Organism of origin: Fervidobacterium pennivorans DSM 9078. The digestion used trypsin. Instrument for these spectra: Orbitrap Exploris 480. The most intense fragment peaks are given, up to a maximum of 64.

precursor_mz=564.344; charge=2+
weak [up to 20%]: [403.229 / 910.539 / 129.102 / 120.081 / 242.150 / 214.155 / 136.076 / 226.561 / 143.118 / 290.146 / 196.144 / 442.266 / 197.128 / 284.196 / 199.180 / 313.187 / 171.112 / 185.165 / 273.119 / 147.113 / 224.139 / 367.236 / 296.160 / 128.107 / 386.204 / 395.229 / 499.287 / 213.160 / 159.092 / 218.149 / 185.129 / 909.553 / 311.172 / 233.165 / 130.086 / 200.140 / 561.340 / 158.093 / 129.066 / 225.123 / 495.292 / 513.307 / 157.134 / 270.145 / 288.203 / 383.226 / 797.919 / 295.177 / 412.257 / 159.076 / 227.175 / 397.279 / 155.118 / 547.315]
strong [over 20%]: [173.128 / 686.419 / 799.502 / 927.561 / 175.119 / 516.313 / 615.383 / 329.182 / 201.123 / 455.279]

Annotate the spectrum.
143.118: int(AV-CO); 157.134: int(LA-CO); 158.093: y1-NH3; 171.112: int(AV); 173.128: a2; 175.119: y1; 185.129: int(LA); 185.165: int(VL-CO); 199.180: int(LI-CO); 201.123: b2; 213.160: int(VL); 214.155: int(IQ-CO); 227.175: int(LI); 242.150: int(IQ); 273.119: y2-NH3; 284.196: int(LAV); 290.146: y2; 311.172: b3-H2O; 313.187: int(QLA); 329.182: b3; 386.204: y3-NH3; 397.279: int(LAVL); 403.229: y3; 412.257: int(QLAV); 442.266: b4; 455.279: y8-H2O++; 495.292: b5-H2O; 499.287: y4-NH3; 513.307: b5; 516.313: y4; 615.383: y5; 686.419: y6; 799.502: y7; 909.553: y8-H2O; 910.539: y8-NH3; 927.561: y8

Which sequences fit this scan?
SIQLAVLIDR
Est. probability: 99%

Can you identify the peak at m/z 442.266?
The ion b4 gives the peak at m/z 442.266; it corresponds to the first 4 residues (SIQL), charge 1+.